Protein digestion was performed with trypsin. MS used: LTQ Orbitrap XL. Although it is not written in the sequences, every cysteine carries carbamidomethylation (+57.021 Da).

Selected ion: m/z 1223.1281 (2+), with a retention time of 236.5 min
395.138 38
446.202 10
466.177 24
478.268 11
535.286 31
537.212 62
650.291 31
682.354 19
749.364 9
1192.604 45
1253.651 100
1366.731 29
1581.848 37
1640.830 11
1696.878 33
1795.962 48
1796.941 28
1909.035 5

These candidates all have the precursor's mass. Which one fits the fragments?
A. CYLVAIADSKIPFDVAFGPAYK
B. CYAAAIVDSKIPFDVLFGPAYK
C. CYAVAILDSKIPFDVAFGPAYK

CYAAAIVDSKIPFDVLFGPAYK, labeled B.

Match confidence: 0.99
Peak labels:
b3	395.138
b4	466.177
y4	478.268
y5	535.286
b5	537.212
b6	650.291
y6	682.354
b7	749.364
b11	1192.604
y11	1253.651
y12	1366.731
y14	1581.848
y15	1696.878
y16	1795.962
y17	1909.035